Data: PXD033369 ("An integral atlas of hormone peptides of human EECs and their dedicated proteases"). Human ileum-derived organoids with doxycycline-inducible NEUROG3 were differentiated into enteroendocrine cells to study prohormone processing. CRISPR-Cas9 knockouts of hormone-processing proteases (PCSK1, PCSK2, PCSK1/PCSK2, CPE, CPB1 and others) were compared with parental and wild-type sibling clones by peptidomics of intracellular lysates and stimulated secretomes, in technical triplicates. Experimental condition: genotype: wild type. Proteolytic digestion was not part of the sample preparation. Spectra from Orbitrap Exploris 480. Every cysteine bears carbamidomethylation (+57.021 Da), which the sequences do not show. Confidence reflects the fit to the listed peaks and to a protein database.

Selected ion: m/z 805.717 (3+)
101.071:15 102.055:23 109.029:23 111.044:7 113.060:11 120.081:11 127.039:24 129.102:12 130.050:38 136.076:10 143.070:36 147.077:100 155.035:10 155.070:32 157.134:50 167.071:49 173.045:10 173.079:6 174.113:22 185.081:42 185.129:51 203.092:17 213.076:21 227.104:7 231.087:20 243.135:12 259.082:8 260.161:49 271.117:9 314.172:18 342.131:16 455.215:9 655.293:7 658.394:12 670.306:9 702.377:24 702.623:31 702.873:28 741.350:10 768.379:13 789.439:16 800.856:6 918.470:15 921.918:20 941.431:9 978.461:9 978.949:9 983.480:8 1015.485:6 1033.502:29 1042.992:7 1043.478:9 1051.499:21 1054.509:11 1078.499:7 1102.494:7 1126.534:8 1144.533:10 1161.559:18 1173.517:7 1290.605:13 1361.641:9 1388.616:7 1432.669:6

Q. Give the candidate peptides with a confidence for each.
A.
* ALEPEDLSQAAEQDEMRLELQ 0.99

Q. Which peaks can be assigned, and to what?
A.
101.07 immonium Q
102.06 immonium E
130.05 y1-NH3
147.08 y1
157.13 a2
185.13 b2
227.10 internal EP
243.14 y2-NH3
260.16 y2
314.17 b3
342.13 internal PED
455.22 internal PEDL
655.29 b6
658.39 y5
670.31 internal PEDLSQ
768.38 b7
789.44 y6
918.47 y7
983.48 b9
1015.49 y8-H2O
1033.50 y8
1051.50 y18 2+
1054.51 b10
1078.50 b19 2+
1126.53 b20-NH3 2+
1144.53 y9-NH3
1161.56 y9
1290.61 y10
1361.64 y11
1432.67 y12

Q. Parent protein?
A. Somatostatin (SST, P61278), residues 67 to 87.

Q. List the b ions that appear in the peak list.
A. b2, b3, b6, b7, b9, b10 and b19.

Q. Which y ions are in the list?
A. y1, y2, y5, y6, y7, y8, y9, y10, y11, y12 and y18.